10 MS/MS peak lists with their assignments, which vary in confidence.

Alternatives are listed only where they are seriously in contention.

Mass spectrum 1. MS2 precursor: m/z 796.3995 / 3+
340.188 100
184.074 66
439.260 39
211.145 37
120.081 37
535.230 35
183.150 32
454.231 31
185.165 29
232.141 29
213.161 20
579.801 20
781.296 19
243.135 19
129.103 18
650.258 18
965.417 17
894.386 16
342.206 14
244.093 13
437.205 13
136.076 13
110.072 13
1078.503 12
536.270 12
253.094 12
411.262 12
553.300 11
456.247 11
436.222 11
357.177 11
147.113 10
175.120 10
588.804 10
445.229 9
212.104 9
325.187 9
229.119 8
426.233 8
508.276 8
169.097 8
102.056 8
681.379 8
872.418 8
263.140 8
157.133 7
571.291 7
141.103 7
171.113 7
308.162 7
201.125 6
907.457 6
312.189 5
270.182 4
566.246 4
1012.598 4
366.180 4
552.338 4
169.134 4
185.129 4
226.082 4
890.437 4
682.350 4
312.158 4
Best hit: QEQIHASIVSTLLALMDGMDGR as its M+2 isotope (confidence 0.85)
Calculated mass: 2384.1828 Da | Organism: Neurospora crassa | Neutral mass: 2386.177 Da (M+2 peak)
Interpreted peaks: 175.120 (y1), 232.141 (y2), 535.230 (y5), 650.258 (y6), 781.296 (y7), 894.386 (y8), 965.417 (y9), 1078.503 (y10), 907.457 (b8), 454.231 (b8²⁺), 890.437 (b8-NH3), 445.229 (b8-H2O²⁺), 588.804 (b11-H2O²⁺), 102.056 (immonium E), 110.072 (immonium H)

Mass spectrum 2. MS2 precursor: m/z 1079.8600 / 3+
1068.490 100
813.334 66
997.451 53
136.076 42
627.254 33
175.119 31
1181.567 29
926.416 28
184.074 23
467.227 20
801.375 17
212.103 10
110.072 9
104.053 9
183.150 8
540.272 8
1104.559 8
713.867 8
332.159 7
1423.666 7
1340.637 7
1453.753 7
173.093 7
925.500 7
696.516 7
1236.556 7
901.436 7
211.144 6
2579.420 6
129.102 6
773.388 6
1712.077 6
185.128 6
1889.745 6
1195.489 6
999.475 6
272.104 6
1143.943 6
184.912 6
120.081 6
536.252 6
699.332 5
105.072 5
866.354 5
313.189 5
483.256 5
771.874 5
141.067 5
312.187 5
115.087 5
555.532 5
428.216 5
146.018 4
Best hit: YSVSGGLHPIVDDLMGTANQIAALWC[Carbamidomethyl]YER as its M+1 isotope (confidence 0.90)
Calculated mass: 3235.5431 Da | Organism: Neurospora crassa | Neutral mass: 3236.558 Da (M+1 peak)
Interpreted peaks: 175.119 (y1), 467.227 (y3), 627.254 (y4), 813.334 (y5), 926.416 (y6), 997.451 (y7), 1068.490 (y8), 1181.567 (y9), 1423.666 (y11), 801.375 (b8), 1340.637 (b13), 1453.753 (b14), 332.159 (b3-H2O), 773.388 (a8), 173.093 (TA internal), 183.150 (PI-CO internal), 185.128 (IA internal), 211.144 (PI internal), 104.053 (immonium M), 110.072 (immonium H), 136.076 (immonium Y)

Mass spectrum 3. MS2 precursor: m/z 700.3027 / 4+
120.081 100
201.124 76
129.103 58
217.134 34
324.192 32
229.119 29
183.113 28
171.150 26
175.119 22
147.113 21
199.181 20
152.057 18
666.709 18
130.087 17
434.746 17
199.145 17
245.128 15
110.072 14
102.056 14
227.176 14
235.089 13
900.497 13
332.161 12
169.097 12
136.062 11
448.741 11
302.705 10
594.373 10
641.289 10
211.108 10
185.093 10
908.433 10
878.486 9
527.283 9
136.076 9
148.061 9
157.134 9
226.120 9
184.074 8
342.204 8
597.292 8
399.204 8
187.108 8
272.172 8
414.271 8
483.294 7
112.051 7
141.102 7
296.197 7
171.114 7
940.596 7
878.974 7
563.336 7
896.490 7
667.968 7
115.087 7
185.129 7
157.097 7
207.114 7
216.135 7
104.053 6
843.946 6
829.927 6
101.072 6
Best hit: EVLAPFS[Phospho]MSHTNGRTT[Phospho]PVDSKFSE as its M+1 isotope (confidence 0.15); EVLAPFSMS[Phospho]HTNGRTT[Phospho]PVDSKFSE as its M+1 isotope (confidence 0.15); EVLAPFSMSHT[Phospho]NGRTT[Phospho]PVDSKFSE as its M+1 isotope (confidence 0.10); EVLAPFS[Phospho]MS[Phospho]HTNGRTTPVDSKFSE as its M+1 isotope (confidence 0.05)
Neutral mass: 2797.182 Da (M+1 peak)
Interpreted peaks (top candidate): 148.061 (y1), 235.089 (y2), 597.292 (y5), 908.433 (y8), 229.119 (b2), 342.204 (b3), 211.108 (b2-H2O), 324.192 (b3-H2O), 102.056 (a1), 201.124 (a2), 527.283 (PVDSK internal), 104.053 (immonium M), 110.072 (immonium H), 120.081 (immonium F)

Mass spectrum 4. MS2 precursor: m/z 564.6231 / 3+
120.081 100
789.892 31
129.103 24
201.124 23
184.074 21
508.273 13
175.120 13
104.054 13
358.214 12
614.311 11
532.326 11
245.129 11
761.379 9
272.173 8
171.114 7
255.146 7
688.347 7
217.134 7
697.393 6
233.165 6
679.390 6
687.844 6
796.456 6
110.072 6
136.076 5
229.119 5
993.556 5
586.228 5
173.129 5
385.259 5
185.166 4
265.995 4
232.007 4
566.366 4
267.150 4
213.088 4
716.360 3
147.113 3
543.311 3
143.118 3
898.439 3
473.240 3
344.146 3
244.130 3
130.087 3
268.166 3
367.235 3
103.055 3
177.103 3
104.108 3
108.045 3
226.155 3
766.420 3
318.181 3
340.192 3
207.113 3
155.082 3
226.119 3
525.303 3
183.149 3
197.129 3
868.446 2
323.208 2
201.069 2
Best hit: IGFFPDVGASFFLPR, carrying a sodium ion in place of a proton (+21.982 Da) at an undetermined site (confidence 0.90)
Organism: Neurospora crassa | Neutral mass: 1690.847 Da
Interpreted peaks: 175.120 (y1), 272.173 (y2), 385.259 (y3), 532.326 (y4), 679.390 (y5), 766.420 (y6), 993.556 (y9), 614.311 (y11²⁺), 687.844 (y12²⁺), 761.379 (y13²⁺), 789.892 (y14²⁺), 171.114 (b2), 318.181 (b3), 255.146 (y2-NH3), 143.118 (a2), 217.134 (FP-CO internal), 245.129 (FP internal), 358.214 (FLP internal), 120.081 (immonium F), 688.347 (y12²⁺ M+1)

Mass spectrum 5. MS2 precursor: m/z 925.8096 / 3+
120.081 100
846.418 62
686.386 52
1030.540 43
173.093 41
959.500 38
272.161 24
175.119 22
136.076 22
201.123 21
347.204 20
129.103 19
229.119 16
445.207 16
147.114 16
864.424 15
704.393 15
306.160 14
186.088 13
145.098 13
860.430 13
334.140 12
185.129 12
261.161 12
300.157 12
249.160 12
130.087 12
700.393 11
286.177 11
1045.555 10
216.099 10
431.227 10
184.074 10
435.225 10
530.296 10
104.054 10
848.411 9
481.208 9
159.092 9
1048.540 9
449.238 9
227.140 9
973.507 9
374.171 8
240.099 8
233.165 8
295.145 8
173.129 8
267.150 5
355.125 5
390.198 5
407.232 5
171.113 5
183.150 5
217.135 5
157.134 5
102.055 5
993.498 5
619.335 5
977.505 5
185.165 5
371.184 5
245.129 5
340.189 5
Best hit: TALYLSASASAEFLADIALC[Carbamidomethyl]PFEAIK as its M+3 isotope (confidence 0.90)
Calculated mass: 2771.4092 Da | Organism: Neurospora crassa | Neutral mass: 2774.407 Da (M+3 peak)
Interpreted peaks: 147.114 (y1), 704.393 (y6), 864.424 (y7), 977.505 (y8), 1048.540 (y9), 173.093 (b2), 286.177 (b3), 449.238 (b4), 129.103 (y1-H2O), 130.087 (y1-NH3), 686.386 (y6-H2O), 846.418 (y7-H2O), 959.500 (y8-H2O), 1030.540 (y9-H2O), 860.430 (y15-NH3²⁺), 431.227 (b4-H2O), 145.098 (a2), 157.134 (AL-CO internal), 173.129 (LS-CO internal), 185.129 (AL internal), 201.123 (LS internal), 229.119 (DI internal), 233.165 (FL-CO internal), 245.129 (PF internal), 261.161 (FL internal), 272.161 (LSA internal), 374.171 (PFE internal), 390.198 (EFL internal), 435.225 (YLSA internal), 445.207 (PFEA internal), 102.055 (immonium E), 120.081 (immonium F), 136.076 (immonium Y)

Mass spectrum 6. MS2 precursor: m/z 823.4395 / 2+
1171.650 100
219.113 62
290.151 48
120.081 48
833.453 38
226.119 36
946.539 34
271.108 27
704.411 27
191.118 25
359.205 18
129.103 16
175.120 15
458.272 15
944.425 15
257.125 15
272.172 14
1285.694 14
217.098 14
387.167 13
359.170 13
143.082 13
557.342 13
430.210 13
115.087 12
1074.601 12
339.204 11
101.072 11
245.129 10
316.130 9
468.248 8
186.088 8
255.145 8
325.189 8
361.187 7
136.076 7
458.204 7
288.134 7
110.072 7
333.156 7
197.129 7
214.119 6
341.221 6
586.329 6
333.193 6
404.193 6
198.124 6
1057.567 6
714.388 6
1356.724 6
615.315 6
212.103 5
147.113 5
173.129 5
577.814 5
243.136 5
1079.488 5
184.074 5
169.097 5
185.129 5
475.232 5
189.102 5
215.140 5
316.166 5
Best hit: FAAANPQIEFVVSPR (confidence 0.99)
Calculated mass: 1644.8624 Da | Organism: Neurospora crassa | Neutral mass: 1644.864 Da
Interpreted peaks: 175.120 (y1), 272.172 (y2), 359.205 (y3), 458.272 (y4), 557.342 (y5), 704.411 (y6), 833.453 (y7), 946.539 (y8), 1074.601 (y9), 1171.650 (y10), 586.329 (y10²⁺), 1285.694 (y11), 1356.724 (y12), 714.388 (y13²⁺), 219.113 (b2), 290.151 (b3), 361.187 (b4), 475.232 (b5), 255.145 (y2-NH3), 1057.567 (y9-NH3), 577.814 (y10-NH3²⁺), 458.204 (b5-NH3), 191.118 (a2), 333.193 (a4), 115.087 (AA-CO internal), 143.082 (AA internal), 186.088 (AN internal), 198.124 (PQ-CO internal), 212.103 (NP internal), 214.119 (AAA internal), 215.140 (IE-CO internal), 226.119 (PQ internal), 243.136 (IE internal), 257.125 (AAN internal), 339.204 (PQI internal), 468.248 (PQIE internal), 615.315 (PQIEF internal), 101.072 (immonium Q), 120.081 (immonium F)

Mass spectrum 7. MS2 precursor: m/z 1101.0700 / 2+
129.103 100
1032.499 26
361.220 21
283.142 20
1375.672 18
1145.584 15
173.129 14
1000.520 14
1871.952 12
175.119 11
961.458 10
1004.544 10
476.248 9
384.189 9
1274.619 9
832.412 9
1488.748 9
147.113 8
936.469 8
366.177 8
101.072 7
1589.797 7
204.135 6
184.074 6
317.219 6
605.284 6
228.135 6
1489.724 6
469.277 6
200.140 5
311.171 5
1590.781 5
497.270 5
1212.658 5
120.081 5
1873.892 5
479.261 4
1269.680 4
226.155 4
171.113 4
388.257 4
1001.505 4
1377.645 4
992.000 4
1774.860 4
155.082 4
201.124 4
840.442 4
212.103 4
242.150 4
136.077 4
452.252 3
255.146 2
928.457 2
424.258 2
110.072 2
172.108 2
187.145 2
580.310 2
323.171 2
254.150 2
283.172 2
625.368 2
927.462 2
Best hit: SIKPGQTLTEIAENIEDSVR as its M+1 isotope (confidence 0.99)
Calculated mass: 2199.1383 Da | Organism: Neurospora crassa | Neutral mass: 2200.125 Da (M+1 peak)
Interpreted peaks: 175.119 (y1), 361.220 (y3), 476.248 (y4), 605.284 (y5), 832.412 (y7), 961.458 (y8), 1032.499 (y9), 1145.584 (y10), 1274.619 (y11), 1375.672 (y12), 1488.748 (y13), 1589.797 (y14), 1774.860 (y16), 1871.952 (y17), 936.469 (y17²⁺), 1000.520 (y18²⁺), 201.124 (b2), 927.462 (y17-H2O²⁺), 992.000 (y18-NH3²⁺), 173.129 (a2), 155.082 (PG internal), 200.140 (NI-CO internal), 226.155 (KP internal), 228.135 (NI internal), 283.142 (PGQ internal), 384.189 (PGQT internal), 497.270 (PGQTL internal), 101.072 (immonium Q)

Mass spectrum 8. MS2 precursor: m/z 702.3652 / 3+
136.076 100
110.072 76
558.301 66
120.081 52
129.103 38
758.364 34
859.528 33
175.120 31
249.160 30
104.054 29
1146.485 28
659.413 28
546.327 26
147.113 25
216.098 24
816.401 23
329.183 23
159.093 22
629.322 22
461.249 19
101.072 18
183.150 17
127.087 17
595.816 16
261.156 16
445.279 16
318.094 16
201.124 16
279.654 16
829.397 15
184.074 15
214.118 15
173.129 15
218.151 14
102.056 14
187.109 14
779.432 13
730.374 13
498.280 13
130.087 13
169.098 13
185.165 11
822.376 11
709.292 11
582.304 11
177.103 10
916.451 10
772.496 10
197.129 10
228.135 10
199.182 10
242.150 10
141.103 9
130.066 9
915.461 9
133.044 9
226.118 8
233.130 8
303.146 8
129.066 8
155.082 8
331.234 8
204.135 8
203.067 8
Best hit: GRVNAMEASDDVSLLTNLAK as its M+1 isotope (confidence 0.99)
Calculated mass: 2103.0630 Da | Organism: Neurospora crassa | Neutral mass: 2104.074 Da (M+1 peak)
Interpreted peaks: 147.113 (y1), 218.151 (y2), 331.234 (y3), 445.279 (y4), 546.327 (y5), 659.413 (y6), 772.496 (y7), 859.528 (y8), 498.280 (b5), 629.322 (b6), 758.364 (b7), 829.397 (b8), 1146.485 (b11), 129.103 (y1-H2O), 130.087 (y1-NH3), 201.124 (y2-NH3), 730.374 (a7), 318.094 (SDD internal), 329.183 (LTN internal), 102.056 (immonium E), 104.054 (immonium M)

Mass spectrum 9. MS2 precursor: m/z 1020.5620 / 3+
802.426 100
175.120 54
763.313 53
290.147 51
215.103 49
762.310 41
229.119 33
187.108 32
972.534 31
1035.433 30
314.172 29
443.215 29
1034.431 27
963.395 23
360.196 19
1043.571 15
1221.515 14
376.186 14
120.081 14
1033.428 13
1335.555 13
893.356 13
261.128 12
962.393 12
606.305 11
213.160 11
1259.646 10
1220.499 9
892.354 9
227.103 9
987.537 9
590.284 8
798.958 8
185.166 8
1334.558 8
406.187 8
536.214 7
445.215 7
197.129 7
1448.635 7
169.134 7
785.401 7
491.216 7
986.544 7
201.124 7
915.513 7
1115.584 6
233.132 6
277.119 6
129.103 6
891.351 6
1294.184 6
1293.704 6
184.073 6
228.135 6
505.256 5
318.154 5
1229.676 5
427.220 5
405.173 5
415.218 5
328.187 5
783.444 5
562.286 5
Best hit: VLM[Oxidation]LGAGFVTRPTLDVLSEAGIPVTVAC[Carbamidomethyl]R as its M+1 isotope (confidence 0.90)
Calculated mass: 3057.6355 Da | Organism: Neurospora crassa | Neutral mass: 3058.664 Da (M+1 peak)
Interpreted peaks: 175.120 (y1), 406.187 (y3), 505.256 (y4), 606.305 (y5), 802.426 (y7), 915.513 (y8), 972.534 (y9), 1043.571 (y10), 1259.646 (y12), 1229.676 (y23²⁺), 1293.704 (y25²⁺), 213.160 (b2), 360.196 (b3), 785.401 (y7-NH3), 987.537 (b10-H2O), 185.166 (a2), 328.187 (LDV internal), 415.218 (DVLS internal), 427.220 (PTLD internal), 120.081 (immonium F)

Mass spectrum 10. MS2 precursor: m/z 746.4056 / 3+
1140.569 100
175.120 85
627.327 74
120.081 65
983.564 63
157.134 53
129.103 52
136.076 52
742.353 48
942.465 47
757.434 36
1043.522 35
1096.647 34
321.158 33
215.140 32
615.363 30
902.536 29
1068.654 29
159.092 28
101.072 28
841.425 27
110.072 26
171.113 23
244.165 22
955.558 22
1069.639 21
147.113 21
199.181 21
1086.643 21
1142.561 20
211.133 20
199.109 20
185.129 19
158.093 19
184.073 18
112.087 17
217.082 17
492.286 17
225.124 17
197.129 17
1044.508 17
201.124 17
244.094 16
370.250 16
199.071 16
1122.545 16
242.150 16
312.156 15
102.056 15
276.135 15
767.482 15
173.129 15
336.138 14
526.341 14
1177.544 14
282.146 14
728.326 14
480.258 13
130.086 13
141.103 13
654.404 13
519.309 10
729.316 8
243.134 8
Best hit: RKLQQLSELPTTVDFAAYR as its M+1 isotope (confidence 0.99)
Calculated mass: 2235.2012 Da | Organism: Neurospora crassa | Neutral mass: 2236.195 Da (M+1 peak)
Interpreted peaks: 175.120 (y1), 480.258 (y4), 627.327 (y5), 742.353 (y6), 841.425 (y7), 942.465 (y8), 1043.522 (y9), 1140.569 (y10), 526.341 (b4), 654.404 (b5), 767.482 (b6), 983.564 (b8), 492.286 (b8²⁺), 1096.647 (b9), 158.093 (y1-NH3), 321.158 (y2-NH3), 1122.545 (y10-H2O), 1068.654 (a9), 171.113 (PT-CO internal), 173.129 (LS-CO internal), 199.071 (SE-H2O internal), 199.109 (PT internal), 201.124 (LS internal), 215.140 (EL-CO internal), 217.082 (SE internal), 225.124 (EL-H2O internal), 242.150 (LQ internal), 243.134 (EL internal), 101.072 (immonium Q), 102.056 (immonium E), 112.087 (immonium R-NH3), 120.081 (immonium F), 136.076 (immonium Y)

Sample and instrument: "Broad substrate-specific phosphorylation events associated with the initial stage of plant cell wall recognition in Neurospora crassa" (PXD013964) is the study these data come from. The sample analysed here came from Neurospora crassa. The study asks how Neurospora crassa changes protein phosphorylation in the first minutes after sensing plant cell wall-related sugars. Sucrose-grown wild-type mycelium was starved briefly, then shifted for 2 min to D-galacturonic acid plus L-rhamnose, D-glucose, D-xylose, cellobiose or glucomannodextrins, or kept for 1 h without carbon, with 4 biological replicates. Global proteome and IMAC-enriched phosphoproteome were measured label-free. The protease used was trypsin. MS used: Q Exactive.